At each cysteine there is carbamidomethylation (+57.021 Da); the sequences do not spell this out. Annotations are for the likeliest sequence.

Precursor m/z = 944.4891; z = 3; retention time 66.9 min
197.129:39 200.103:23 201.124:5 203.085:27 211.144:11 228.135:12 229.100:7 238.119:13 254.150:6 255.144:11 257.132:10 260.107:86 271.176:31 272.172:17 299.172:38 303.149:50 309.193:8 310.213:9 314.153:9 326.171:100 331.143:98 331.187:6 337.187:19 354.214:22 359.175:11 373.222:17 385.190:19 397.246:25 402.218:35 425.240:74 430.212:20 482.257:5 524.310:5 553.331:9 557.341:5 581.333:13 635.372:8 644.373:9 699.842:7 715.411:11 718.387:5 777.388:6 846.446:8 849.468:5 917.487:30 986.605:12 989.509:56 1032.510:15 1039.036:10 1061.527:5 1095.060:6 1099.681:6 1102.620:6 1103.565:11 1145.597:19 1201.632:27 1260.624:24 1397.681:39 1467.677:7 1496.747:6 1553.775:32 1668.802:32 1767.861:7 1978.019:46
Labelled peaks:
* 272.172 = y2+
* 373.222 = y3+
* 557.341 = y5+
* 644.373 = y6+
* 715.411 = y7+
* 846.446 = y8+
* 917.487 = y9+
* 1032.510 = y10+
* 1145.597 = y11+
* 1260.624 = y12+
* 1397.681 = y13+
* 1496.747 = y14+
* 1553.775 = y15+
* 777.388 = y15++
* 1668.802 = y16+
* 1767.861 = y17+
* 1978.019 = y19+
* 989.509 = y19++
* 1039.036 = y20++
* 1103.565 = y21++
* 1201.632 = y23++
* 203.085 = b2+
* 260.107 = b3+
* 331.143 = b4+
* 430.212 = b5+
* 255.144 = y2-NH3+
* 1095.060 = y21-NH3++
* 303.149 = a4+
* 402.218 = a5+
* 197.129 = internal-VP
* 200.103 = internal-AGA
* 211.144 = internal-PL
* 228.135 = internal-GAV
* 299.172 = internal-AGAV
* 310.213 = internal-VPL
* 326.171 = internal-PVE
* 425.240 = internal-VPVE
* 482.257 = internal-PLVDG
* 581.333 = internal-PLVDGV
* 635.372 = internal-PVEVPL
Plausible peptides:
* MAGAVPVEVPLVDGVHDLDAMASAITPR [99%]
Modifications: none
Elemental formula: C123H203N33O39S2
Monoisotopic mass: 2830.4357 Da
Intensity explained: 81%

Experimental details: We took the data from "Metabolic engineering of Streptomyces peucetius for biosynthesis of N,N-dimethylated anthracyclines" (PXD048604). In terms of species, the sample is from Streptomyces peucetius subsp. caesius. Enzyme used for proteolysis: trypsin. MS2 spectra: HCD, acquired on Q Exactive HF.